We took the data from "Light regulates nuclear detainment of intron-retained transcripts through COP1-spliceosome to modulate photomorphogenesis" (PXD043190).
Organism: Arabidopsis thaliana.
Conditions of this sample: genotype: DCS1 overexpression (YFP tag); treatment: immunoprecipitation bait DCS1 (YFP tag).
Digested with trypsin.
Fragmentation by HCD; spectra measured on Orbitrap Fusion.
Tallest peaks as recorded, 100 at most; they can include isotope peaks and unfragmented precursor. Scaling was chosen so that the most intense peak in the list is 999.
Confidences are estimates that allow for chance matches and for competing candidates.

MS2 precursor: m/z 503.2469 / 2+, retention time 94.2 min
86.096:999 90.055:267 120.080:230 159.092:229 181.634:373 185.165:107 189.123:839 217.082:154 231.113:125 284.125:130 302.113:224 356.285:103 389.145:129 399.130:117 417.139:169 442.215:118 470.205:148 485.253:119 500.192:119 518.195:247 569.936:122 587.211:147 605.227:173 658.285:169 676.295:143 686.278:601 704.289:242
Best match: TDWDSVIVA (0.99)
Precursor mass error: -2.2 ppm
Bond coverage: 6 of 8
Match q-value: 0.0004
Cleavage: one end was not made by the enzyme
Order not shown by the fragments: T1-D2, W3-D4
Peak annotations: Imm-L/I at 86.10 | y1 at 90.06 | Imm-W at 159.09 | y2 at 189.12 | b2 at 217.08 | internal-DW at 302.11 | internal-WDS at 389.15 | internal-DWD at 417.14 | b4 at 518.20 | b5-H2O at 587.21 | b5 at 605.23 | a6 at 676.30 | b6-H2O at 686.28 | b6 at 704.29